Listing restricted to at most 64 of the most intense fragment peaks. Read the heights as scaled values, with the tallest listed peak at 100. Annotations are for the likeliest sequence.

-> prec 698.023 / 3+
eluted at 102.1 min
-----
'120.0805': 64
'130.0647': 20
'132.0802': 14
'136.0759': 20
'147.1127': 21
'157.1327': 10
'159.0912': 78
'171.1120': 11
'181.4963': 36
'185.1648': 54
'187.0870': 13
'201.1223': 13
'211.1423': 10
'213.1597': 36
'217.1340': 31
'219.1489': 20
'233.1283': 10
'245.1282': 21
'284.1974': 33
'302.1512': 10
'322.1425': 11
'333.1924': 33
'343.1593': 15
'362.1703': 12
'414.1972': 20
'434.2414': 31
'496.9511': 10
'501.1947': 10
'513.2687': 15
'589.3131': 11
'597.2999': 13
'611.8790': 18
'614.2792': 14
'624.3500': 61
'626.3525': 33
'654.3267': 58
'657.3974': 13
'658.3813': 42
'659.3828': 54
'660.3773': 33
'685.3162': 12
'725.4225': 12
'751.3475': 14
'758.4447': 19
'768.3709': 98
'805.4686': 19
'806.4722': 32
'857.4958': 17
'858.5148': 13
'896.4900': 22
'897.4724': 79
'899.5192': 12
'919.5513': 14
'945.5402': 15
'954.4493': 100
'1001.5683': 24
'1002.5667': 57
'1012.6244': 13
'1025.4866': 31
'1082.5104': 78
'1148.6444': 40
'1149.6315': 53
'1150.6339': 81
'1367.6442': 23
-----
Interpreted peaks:
147.11: y1 +K
333.19: y2 +W
434.24: y3 +T
597.30: y4 +Y
654.33: y5 +G
768.37: y6 +N
954.45: y7 +W
1025.49: y8 +A
1082.51: y9 +G
1367.64: y12 +GDL
213.16: b2 +LV
284.20: b3 +A
626.35: b6 +LND
725.42: b7 +V
897.47: b9 +GD
751.35: y6-NH3
185.16: a2
171.11: VA internal
322.14: GYT internal
343.16: LND internal
414.20: ALND internal
136.08: imm. Y
159.09: imm. W
Candidates, best first: {"LVALNDVGDLGAWNGYTWK": 0.99}
Modifications: none
Elemental formula: C97H142N24O28
Share of listed intensity explained: 47%
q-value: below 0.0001
Species: Toxoplasma gondii
Residues whose order the peaks leave open: L1-V2, L4-D6, G8-D9

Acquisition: The biological source of the sample is Toxoplasma gondii ME49. Conditions of this sample: strain: ME49; extract: in-gel tryptic digest. Protein digestion was performed with trypsin. The spectra were recorded on Orbitrap Eclipse.